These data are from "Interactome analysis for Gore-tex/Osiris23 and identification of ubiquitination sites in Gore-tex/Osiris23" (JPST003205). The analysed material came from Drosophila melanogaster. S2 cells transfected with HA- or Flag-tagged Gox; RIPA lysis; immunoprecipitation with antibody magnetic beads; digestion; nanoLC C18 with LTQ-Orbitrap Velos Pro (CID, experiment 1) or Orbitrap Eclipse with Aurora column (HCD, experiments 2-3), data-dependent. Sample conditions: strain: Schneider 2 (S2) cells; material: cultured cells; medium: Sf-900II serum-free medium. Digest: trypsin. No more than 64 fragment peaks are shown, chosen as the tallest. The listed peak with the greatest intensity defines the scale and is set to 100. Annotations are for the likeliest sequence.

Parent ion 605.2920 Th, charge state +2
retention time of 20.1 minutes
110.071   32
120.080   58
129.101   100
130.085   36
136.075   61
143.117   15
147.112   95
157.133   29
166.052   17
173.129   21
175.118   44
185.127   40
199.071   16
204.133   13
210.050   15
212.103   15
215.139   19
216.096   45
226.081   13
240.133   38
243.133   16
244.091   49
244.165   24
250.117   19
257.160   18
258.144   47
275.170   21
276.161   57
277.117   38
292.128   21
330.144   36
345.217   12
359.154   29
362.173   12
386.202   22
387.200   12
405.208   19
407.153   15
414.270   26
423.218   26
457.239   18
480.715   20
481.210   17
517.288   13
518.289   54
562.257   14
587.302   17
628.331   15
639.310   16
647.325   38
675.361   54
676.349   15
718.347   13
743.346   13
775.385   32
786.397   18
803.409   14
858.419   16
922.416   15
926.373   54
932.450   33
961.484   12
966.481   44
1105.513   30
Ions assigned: 129.101: y(1)-H2O, 130.085: y(1)-NH3, 136.075: immonium Y, 147.112: y(1), 216.096: a(2), 226.081: b(2)-H2O, 244.091: b(2), 257.160: y(2)-H2O, 258.144: y(2)-NH3, 275.170: y(2), 386.202: y(3)-H2O, 407.153: b(3), 587.302: y(5)-NH3, 675.361: y(6), 786.397: y(7)-NH3, 966.481: y(8)
Leading candidate: NEYQASLEQK [99%]
PTMs: none
Theoretical neutral mass: 1208.5673 Da
Precursor mass error: +1.7 ppm
Explained intensity: 36%
Cleavages seen: 5 of 9
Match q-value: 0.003
Precursor neutral mass: 1208.569 Da
Order taken from the database: N1-E2, A5-E8